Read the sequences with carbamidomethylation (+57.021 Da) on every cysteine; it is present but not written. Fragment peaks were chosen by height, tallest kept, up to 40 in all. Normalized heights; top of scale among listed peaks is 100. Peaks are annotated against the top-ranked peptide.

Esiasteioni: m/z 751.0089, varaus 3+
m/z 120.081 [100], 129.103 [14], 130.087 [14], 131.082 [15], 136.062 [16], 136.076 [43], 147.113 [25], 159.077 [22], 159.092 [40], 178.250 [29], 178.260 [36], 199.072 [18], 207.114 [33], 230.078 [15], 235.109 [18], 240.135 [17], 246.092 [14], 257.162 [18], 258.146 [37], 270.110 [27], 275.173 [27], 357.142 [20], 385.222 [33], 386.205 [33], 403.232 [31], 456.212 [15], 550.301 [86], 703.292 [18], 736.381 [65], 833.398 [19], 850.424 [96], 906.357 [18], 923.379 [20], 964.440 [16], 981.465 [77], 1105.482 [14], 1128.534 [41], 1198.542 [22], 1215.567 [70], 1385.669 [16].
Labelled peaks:
147.113	y1
275.173	y2
403.232	y3
550.301	y4
736.381	y5
850.424	y6
981.465	y7
1128.534	y8
1215.567	y9
1385.669	y11
159.077	b2
703.292	b7
923.379	b9
129.103	y1-H2O
130.087	y1-NH3
257.162	y2-H2O
258.146	y2-NH3
385.222	y3-H2O
386.205	y3-NH3
833.398	y6-NH3
964.440	y7-NH3
1198.542	y9-NH3
270.110	b3-H2O
357.142	b4-H2O
456.212	b5-H2O
906.357	b9-NH3
1105.482	b11-H2O
131.082	a2
207.114	internal SF-CO
230.078	internal DN
235.109	internal SF
246.092	internal MN
120.081	F immonium
136.076	Y immonium
159.092	W immonium
ID: ASESVDNYGISFMNWFQQK [confident, 99%]
Mods: none
Calculated monoisotopic mass: 2250.0052 Da
Mass error: -0.1 ppm
Matched intensity: 91%
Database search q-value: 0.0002
Neutral mass: 2250.005 Da

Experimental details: The sample originates from Homo sapiens. Recorded for this sample: material: cell lysate affinity pull-down; extract: anti-HA pull-down. Proteolysis was carried out with trypsin. Peptides were fragmented with HCD and the spectra were recorded on Orbitrap Fusion Lumos.